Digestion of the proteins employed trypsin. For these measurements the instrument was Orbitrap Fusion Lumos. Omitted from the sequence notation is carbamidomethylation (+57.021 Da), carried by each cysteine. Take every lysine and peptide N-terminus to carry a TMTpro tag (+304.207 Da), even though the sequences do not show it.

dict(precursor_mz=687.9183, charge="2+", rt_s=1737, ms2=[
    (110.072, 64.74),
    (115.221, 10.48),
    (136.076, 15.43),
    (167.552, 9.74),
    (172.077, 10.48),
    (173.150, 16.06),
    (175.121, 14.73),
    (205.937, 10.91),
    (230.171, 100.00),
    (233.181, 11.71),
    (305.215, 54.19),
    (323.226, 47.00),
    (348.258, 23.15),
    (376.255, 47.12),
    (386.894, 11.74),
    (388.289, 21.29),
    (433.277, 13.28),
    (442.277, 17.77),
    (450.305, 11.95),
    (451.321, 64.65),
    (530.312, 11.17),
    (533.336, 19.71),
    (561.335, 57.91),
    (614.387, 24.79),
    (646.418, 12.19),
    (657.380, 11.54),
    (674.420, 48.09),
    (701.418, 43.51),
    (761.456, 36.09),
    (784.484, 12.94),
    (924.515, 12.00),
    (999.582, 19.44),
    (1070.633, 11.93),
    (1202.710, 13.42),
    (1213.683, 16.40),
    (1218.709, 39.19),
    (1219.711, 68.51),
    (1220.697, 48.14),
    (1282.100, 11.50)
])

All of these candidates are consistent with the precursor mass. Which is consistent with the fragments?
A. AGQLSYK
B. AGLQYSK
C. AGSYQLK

Answer: A (AGQLSYK). Matched fragment ions of the b and y series: 10 for A, 7 for B and 5 for C.

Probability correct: 0.99
Ion assignments:
* 136.076 = imm Y
* 305.215 = cleaved tag
* 348.258 = a1
* 376.255 = b1
* 433.277 = b2
* 451.321 = y1
* 533.336 = a3
* 561.335 = b3
* 614.387 = y2
* 674.420 = b4
* 701.418 = y3
* 761.456 = b5
* 924.515 = b6
* 999.582 = y6